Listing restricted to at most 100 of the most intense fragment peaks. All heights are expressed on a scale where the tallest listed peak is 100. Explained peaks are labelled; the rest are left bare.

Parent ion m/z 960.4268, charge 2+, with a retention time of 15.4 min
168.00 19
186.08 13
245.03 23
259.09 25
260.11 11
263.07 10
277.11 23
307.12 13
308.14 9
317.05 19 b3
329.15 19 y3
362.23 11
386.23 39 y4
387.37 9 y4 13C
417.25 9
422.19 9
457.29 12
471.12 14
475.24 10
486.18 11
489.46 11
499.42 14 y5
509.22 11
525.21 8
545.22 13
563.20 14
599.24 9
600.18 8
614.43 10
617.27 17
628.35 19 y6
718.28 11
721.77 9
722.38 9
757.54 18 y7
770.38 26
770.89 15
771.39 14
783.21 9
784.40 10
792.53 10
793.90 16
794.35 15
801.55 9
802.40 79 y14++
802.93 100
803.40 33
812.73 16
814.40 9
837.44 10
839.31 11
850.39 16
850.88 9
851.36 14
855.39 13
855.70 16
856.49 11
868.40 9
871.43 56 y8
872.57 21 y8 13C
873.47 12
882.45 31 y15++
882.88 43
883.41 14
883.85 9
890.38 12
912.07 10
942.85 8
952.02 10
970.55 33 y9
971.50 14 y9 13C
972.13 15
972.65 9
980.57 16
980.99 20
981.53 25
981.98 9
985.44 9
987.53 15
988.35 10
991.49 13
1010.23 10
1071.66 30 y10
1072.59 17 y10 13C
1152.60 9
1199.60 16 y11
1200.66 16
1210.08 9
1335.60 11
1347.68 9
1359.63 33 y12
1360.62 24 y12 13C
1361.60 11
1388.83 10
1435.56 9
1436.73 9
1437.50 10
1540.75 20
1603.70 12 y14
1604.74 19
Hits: {"GVC[+57.0215]PM[+15.9949]C[+57.0215]QTVNEEIGGPR": "confident, 99%"}
Mods: carbamidomethylation on C3, oxidation on M5 and carbamidomethylation on C6; Protein: Galactose-1-phosphate uridylyltransferase (Nmar_0538, A9A221); Protein positions: 191-207; Precursor neutral mass: 1918.839 Da; Order not shown by the fragments: G1-V2, P4-M5, G15-R17

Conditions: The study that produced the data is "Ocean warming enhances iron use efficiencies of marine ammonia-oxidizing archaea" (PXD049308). Sample: Nitrosopumilus maritimus SCM1. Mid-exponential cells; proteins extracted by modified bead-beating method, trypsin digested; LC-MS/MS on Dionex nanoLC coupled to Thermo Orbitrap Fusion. Conditions of this sample: strain: SCM1; material: whole cells; medium: trace metal clean medium with 1 mM ammonia. The sample was digested using trypsin. The experiment used Orbitrap Fusion as its mass spectrometer. Fragments were measured at unit resolution, so match them within 0.5 m/z.